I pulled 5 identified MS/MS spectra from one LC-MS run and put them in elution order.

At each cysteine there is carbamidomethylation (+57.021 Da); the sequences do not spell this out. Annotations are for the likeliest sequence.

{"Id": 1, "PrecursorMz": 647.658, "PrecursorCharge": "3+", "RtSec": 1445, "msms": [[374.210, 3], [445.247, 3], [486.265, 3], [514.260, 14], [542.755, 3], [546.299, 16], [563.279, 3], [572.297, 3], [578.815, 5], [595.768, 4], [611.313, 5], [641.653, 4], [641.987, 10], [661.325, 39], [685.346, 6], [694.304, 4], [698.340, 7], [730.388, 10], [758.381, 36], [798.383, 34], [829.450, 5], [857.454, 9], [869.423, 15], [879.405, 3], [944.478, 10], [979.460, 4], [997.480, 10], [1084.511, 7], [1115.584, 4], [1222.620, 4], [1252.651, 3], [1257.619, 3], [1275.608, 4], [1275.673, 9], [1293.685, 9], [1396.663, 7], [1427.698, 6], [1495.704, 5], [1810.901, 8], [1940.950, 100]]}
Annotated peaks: y3 (374.21), y4 (445.25), y5 (546.30), y6 (661.33), y7 (798.38), y8 (869.42), y9 (997.48), y10 (1084.51), y10++ (542.76), y13 (1427.70), b4 (514.26), b5 (611.31), b6 (758.38), b7 (857.45), b8 (944.48), b10++ (572.30), b12++ (698.34), y9-H2O (979.46), b10-H2O++ (563.28), a4 (486.27), a6 (730.39), a7 (829.45), p-H2O+++ (641.65), p-NH3+++ (641.99), p (1940.95)
Assignment: ERVEPFVSQAHDTAAQR
How sure: 99%
Alternative assignments: none close
Calculated mass: 1939.9500 Da
Share of listed intensity explained: 82%
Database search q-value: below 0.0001

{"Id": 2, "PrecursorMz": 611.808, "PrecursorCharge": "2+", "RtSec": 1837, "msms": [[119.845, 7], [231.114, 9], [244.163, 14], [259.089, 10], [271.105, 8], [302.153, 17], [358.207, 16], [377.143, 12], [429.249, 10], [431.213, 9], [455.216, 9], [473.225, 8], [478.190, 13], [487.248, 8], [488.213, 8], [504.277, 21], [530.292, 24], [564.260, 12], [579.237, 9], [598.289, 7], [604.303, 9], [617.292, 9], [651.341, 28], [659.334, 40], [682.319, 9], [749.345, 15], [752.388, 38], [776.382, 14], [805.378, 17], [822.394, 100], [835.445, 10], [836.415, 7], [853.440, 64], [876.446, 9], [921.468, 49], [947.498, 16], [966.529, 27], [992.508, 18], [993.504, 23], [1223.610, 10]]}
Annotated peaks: y2 (244.16), y3 (358.21), y4 (429.25), y5 (530.29), y6 (659.33), y7 (822.39), y8 (921.47), y9 (992.51), b2 (231.11), b3 (302.15), y7-NH3 (805.38)
Assignment: MVAVYETANPK
How sure: 99%
Alternative assignments: none close
Calculated mass: 1221.6064 Da
Share of listed intensity explained: 42%
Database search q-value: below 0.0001

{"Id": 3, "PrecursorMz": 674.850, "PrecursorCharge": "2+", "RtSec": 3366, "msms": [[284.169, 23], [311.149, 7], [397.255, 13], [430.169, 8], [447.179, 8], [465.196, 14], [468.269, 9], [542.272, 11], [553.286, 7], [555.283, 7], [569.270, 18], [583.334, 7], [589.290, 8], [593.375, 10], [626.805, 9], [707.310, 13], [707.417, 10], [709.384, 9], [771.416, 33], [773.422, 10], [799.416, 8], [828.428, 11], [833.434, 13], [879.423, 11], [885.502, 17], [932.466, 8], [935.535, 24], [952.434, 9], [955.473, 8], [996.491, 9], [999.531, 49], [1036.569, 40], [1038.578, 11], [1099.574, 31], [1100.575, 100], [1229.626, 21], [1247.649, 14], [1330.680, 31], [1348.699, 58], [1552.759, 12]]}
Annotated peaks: y2 (284.17), y3 (397.26), y6 (771.42), y8 (999.53), y9 (1100.58), y10 (1247.65), b4 (465.20), b8 (952.43), y5-CH4SO (593.38), y6-CH4SO (707.42), y8-CH4SO (935.54), y9-NH3++ (542.27), y10-H2O (1229.63), b4-H2O (447.18), p (1348.70)
Assignment: TFTDINM(+15.99)LLHK
How sure: 99%
Alternative assignments: none close
Calculated mass: 1347.6857 Da
Share of listed intensity explained: 55%
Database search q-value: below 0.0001

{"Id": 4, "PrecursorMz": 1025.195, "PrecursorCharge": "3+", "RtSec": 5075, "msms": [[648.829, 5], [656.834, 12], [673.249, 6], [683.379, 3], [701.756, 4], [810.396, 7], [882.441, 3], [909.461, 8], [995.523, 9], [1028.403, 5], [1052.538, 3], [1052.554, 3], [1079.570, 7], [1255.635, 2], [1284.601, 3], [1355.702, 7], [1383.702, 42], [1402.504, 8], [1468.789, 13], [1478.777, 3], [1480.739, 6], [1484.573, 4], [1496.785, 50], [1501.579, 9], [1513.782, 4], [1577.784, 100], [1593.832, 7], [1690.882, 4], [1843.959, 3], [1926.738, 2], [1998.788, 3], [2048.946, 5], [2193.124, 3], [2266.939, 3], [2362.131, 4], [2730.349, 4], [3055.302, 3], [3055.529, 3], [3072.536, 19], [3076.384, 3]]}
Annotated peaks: y11 (1284.60), y13 (1480.74), y14 (1577.78), b8 (882.44), b9 (995.52), b10 (1052.55), b12++ (656.83), b13 (1383.70), b14 (1496.79), b15 (1593.83), b16 (1690.88), y14-CH4SO (1513.78), b14-H2O (1478.78), b18-NH3 (1843.96), a13 (1355.70), a14 (1468.79)
Assignment: QRPTGDNIIGIM(+15.99)ALPPVAYEEVQGITM(+15.99)K
How sure: 90%
Alternative assignments: none close
Calculated mass: 3072.5624 Da
Share of listed intensity explained: 68%
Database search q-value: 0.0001
Likely co-fragmented peptide: HDTGCTAGGGADNMGVFYDAGLVFETNTAK/3 at m/z 1026.12, with y7 (810.40), y8 (909.46), y10 (1079.57), b15 (1402.50), b16 (1501.58), b19 (1926.74), b23 (2266.94)

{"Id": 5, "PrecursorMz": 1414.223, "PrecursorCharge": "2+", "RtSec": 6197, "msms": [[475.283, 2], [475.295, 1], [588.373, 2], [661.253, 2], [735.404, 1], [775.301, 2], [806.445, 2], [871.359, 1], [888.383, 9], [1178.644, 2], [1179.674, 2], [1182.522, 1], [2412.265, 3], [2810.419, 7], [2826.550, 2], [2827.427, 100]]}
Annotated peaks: y5 (475.28), y6 (588.37), y7 (735.40), y8 (806.45), y12 (1178.64), y23 (2412.27), b6 (661.25), b7 (775.30), b8 (888.38), b10 (1182.52), b8-NH3 (871.36), p (2827.43)
Assignment: ANTENMNIFFSPLGIATSLAM(+15.99)LSLGAK
How sure: 90%
Alternative assignments: none close
Calculated mass: 2826.4296 Da
Share of listed intensity explained: 91%
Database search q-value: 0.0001

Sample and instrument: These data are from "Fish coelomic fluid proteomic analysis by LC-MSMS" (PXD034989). Digested with trypsin. Source instrument: timsTOF Pro.